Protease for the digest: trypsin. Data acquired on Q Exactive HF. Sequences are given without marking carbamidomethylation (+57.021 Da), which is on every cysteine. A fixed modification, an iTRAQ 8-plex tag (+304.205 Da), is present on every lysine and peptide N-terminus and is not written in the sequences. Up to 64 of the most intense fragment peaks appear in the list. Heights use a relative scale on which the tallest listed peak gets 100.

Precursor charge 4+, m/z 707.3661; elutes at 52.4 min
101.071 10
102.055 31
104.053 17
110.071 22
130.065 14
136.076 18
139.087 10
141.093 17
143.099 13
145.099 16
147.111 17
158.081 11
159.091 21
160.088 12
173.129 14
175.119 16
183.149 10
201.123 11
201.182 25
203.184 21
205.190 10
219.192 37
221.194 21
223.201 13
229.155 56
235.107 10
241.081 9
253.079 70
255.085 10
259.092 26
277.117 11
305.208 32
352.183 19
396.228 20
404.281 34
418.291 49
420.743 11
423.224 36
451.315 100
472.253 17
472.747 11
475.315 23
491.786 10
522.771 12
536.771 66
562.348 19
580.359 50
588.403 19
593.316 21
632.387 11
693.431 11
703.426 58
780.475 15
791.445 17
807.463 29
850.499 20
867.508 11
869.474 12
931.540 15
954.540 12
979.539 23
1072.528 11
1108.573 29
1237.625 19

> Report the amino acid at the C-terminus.
The residue is lysine (K).

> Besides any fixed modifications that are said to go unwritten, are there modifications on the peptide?
Yes. The peptide carries the following: oxidation on M9.

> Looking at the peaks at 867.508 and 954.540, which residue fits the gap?
The peaks are 87.032 apart, matching serine (S) with residue mass 87.032.

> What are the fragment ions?
y1+ +K = 451.315, y2+ +E = 580.359, y4+ +SL = 780.475, y5+ +S = 867.508, y6+ +S = 954.540, b1+ +V = 404.281, b2+ +A = 475.315, b3+ +L = 588.403, b4+ +D = 703.426, b5+ +F = 850.499, b6+ +E = 979.539, b7+ +E = 1108.573, b8+ +E = 1237.625, y2-H2O+ = 562.348, imm Q = 101.071, imm E = 102.055, imm M = 104.053

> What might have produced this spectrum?
1. VALDFEEEM(+15.99)ATSTQSSSLEK 0.90

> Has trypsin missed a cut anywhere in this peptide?
Zero missed sites.

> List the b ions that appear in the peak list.
b1, b2, b3, b4, b5, b6, b7 and b8.

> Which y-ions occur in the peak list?
y1, y2, y4, y5 and y6.